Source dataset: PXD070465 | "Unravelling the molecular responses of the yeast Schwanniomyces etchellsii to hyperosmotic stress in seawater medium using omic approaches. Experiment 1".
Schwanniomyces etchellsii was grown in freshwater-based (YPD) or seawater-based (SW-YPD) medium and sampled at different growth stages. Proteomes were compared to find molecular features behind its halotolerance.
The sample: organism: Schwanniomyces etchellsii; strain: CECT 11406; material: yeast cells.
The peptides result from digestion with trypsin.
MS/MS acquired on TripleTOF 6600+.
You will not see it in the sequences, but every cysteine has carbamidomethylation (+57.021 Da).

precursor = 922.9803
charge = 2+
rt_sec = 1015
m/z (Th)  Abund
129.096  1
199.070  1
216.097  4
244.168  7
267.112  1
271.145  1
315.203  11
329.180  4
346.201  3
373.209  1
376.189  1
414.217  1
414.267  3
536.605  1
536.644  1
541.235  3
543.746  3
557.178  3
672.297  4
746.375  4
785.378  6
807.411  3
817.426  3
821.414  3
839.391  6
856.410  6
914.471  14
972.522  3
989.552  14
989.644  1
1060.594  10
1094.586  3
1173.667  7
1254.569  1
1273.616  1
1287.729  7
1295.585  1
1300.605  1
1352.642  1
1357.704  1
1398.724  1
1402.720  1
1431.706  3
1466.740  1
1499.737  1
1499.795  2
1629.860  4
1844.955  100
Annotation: [(199.070, "b(2)-NH3"), (216.097, "b(2)"), (244.168, "y(2)"), (315.203, "y(3)"), (329.180, "b(3)"), (414.267, "y(4)"), (541.235, "b(5)-NH3"), (672.297, "b(6)"), (785.378, "b(7)"), (839.391, "b(8)-NH3"), (856.410, "b(8)"), (914.471, "p-NH3++"), (972.522, "y(9)-NH3"), (989.552, "y(9)"), (1060.594, "y(10)"), (1173.667, "y(11)"), (1287.729, "y(12)"), (1402.720, "y(13)"), (1431.706, "b(13)"), (1499.737, "y(14)-NH3"), (1629.860, "y(15)"), (1844.955, "p")]
Putative peptide: SQLNDNLAFNGKEVAPK
P(correct): 99%
Mods: none | Formula: C80H129N23O27 | Calculated mass: 1843.9428 Da | Precursor mass error: +1.7 ppm | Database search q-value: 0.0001